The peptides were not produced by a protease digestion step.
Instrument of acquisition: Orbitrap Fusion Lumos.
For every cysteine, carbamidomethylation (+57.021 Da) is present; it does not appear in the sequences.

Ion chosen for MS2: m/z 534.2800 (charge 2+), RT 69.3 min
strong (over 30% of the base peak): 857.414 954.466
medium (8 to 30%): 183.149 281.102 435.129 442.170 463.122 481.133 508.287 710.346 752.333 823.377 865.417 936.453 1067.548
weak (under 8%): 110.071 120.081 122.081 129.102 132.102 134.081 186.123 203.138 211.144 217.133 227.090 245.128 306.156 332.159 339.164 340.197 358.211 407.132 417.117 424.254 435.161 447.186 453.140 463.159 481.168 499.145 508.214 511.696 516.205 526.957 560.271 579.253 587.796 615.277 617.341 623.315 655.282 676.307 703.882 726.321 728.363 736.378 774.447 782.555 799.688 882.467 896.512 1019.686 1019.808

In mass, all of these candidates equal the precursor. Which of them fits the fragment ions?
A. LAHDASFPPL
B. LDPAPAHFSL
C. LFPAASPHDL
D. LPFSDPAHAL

D = LPFSDPAHAL. b and y ions with a match: 3 for A, 3 for B, 5 for C and 14 for D.

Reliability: almost certain, 99%
What each peak is: Imm-H (110.071); Imm-F (120.081); y1 (132.102); a2 (183.149); y2 (203.138); b2 (211.144); int. PF-CO (217.133); int. PF (245.128); int. PAH (306.156); int. PFS (332.159); y3 (340.197); b3 (358.211); int. PFSD (447.186); y5 (508.287); b5 (560.271); int. PFSDPA (615.277); y6 (623.315); y7 (710.346); b7 (728.363); y8 (857.414); b8 (865.417); b9 (936.453); y9 (954.466); precursor (1067.548)